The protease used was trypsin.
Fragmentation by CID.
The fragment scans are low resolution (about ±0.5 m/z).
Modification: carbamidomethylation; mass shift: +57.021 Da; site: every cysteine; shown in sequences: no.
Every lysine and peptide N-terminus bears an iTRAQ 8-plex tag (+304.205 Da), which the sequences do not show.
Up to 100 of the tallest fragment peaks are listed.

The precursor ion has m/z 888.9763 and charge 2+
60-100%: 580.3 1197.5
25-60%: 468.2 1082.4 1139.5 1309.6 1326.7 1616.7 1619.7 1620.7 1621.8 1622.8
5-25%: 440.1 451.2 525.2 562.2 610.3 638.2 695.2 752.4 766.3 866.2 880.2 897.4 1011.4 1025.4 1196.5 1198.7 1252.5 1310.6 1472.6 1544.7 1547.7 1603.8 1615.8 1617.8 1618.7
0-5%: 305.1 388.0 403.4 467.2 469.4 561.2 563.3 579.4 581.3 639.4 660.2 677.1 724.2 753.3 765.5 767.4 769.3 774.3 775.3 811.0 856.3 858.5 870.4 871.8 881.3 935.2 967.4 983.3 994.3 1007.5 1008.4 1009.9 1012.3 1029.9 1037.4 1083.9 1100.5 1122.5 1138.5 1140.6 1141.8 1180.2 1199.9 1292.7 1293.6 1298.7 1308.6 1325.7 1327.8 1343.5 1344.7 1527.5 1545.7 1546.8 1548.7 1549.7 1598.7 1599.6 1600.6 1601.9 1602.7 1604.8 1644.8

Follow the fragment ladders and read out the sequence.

The neutral mass of the precursor (m/z 888.9763, 2+) is 1775.938 Da.

y series read C-terminus first; origin at water plus a proton (19.018):
y1 451.2: +432.2 = K(+304.21)
y2 580.3: +129.1 = E
y3 695.2: +114.9 = D
y4 766.3: +71.1 = A
y5 897.4: +131.1 = M
y6 1025.4: +128.0 = Q
y7 1139.5: +114.1 = N
y8 1252.5: +113.0 = L/I
y9 1309.6: +57.1 = G
From the end of the y ladder to the whole peptide (MH+): 467.3 = Y with the terminal +304.21

b ions in order from the N-terminus, measured from a proton (1.007):
b1 468.2: +467.2 = Y with the terminal +304.21
b2 525.2: +57.0 = G
b3 638.2: +113.0 = L/I
b4 752.4: +114.2 = N
b6 1011.4: +259.0 = a gap that fits C(+57.02) + V, or M + Q (order open)
b7 1082.4: +71.0 = A
b8 1197.5: +115.1 = D
b9 1326.7: +129.2 = E
Step from the last b ion to MH+ less water: 432.2 = K(+304.21)

The peptide matched here is YGLNQMADEK; its mass is calculated as 1775.934 Da. Caveat: nothing in these steps tells L from I.

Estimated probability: 0.99
Peak annotations: 451.2 [y1], 580.3 [y2], 695.2 [y3], 766.3 [y4], 897.4 [y5], 1025.4 [y6], 1139.5 [y7], 1252.5 [y8], 1309.6 [y9], 468.2 [b1], 525.2 [b2], 638.2 [b3], 752.4 [b4], 1011.4 [b6], 1082.4 [b7], 1197.5 [b8], 1326.7 [b9], 562.2 [y2-H2O], 1007.5 [y6-H2O], 1008.4 [y6-NH3], 1122.5 [y7-NH3], 1308.6 [b9-H2O], 610.3 [a3], 880.2 [prec-H2O++], 469.4 [b1 isotope], 581.3 [y2 isotope], 639.4 [b3 isotope], 753.3 [b4 isotope], 767.4 [y4 isotope], 1012.3 [b6 isotope], 1140.6 [y7 isotope], 1198.7 [b8 isotope], 1310.6 [y9 isotope], 1327.8 [b9 isotope]